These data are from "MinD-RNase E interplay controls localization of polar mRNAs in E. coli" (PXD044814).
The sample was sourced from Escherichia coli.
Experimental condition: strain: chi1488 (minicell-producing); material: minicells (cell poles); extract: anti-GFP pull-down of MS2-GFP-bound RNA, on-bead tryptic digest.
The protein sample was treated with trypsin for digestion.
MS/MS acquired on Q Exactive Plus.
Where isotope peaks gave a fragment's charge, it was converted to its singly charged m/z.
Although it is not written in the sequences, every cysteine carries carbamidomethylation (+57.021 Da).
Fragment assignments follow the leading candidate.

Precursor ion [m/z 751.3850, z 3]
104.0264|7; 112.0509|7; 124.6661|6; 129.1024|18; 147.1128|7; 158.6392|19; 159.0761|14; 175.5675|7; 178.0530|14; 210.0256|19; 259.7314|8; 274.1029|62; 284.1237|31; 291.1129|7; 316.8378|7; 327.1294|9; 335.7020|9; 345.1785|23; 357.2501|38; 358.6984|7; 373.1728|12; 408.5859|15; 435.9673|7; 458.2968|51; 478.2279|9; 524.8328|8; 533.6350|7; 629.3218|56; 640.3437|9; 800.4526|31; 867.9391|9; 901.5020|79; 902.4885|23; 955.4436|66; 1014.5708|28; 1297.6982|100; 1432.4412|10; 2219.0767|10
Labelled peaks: 129.1024 -> y1-H2O+; 147.1128 -> y1+; 159.0761 -> b2+; 274.1029 -> b3+; 284.1237 -> internal-PGE; 327.1294 -> internal-PND; 345.1785 -> a4+; 357.2501 -> y3+; 373.1728 -> b4+; 458.2968 -> y4+; 478.2279 -> b9++; 629.3218 -> b6+; 640.3437 -> y12-H2O++; 800.4526 -> y7+; 867.9391 -> y16-NH3++; 901.5020 -> y8+; 955.4436 -> b9+; 1014.5708 -> y9+; 1297.6982 -> y12+
Proposed sequence: TGDVKQPNDPGEITNEVTPIK
Certainty: secure, 99%
Monoisotopic mass: 2251.1332 Da; Backbone bonds with an ion: 11 of 20; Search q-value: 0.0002; From protein: Quinoprotein glucose dehydrogenase (gcd, P15877); Residues: 202-222; Protein's organism: Escherichia coli; Residues whose order the peaks leave open: T1-G2, K5-Q6, P7-D9, P10-E12, N15-V17, P19-I20